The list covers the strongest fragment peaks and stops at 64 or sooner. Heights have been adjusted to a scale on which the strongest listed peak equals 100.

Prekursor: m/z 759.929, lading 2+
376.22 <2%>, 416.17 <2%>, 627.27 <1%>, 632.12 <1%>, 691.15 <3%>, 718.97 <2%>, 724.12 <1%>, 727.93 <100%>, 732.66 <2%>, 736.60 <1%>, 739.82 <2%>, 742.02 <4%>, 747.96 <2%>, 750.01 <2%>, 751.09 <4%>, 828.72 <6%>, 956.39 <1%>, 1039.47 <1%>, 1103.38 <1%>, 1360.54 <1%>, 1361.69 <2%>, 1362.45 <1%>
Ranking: no confident match
Neutral mass: 1517.843 Da

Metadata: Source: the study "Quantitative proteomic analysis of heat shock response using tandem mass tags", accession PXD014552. The material is from Saccharomyces cerevisiae. Experimental condition: run type: fraction series; method: TMT 2-plex, multinotch SPS-MS3, Orbitrap Fusion; fraction: fraction 5. Fragment masses are of low resolution, good to about 0.5 m/z.